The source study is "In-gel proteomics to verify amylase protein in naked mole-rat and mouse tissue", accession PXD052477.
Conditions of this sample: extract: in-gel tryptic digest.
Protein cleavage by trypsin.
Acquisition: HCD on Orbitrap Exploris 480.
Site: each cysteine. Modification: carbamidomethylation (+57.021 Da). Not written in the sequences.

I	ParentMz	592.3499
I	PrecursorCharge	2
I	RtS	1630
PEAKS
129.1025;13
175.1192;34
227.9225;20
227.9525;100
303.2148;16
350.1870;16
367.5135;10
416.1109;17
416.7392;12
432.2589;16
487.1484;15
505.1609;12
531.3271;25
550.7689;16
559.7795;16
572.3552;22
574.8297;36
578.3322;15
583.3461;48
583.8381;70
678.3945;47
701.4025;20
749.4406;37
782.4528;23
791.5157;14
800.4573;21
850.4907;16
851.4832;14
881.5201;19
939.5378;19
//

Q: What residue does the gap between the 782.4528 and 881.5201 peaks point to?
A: The gap amounts to 99.0673; the matching residue is valine (V) at residue mass 99.0684.

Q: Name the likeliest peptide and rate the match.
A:
  QVRVEGLVQR	firm

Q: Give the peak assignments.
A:
ion	m/z
y1+	175.1192
b8-H2O++	432.2589
y5+	572.3552
p-H2O++	583.3461
p-NH3++	583.8381
y6+	701.4025
b7+	782.4528
y7+	800.4573
b8+	881.5201
y8-NH3+	939.5378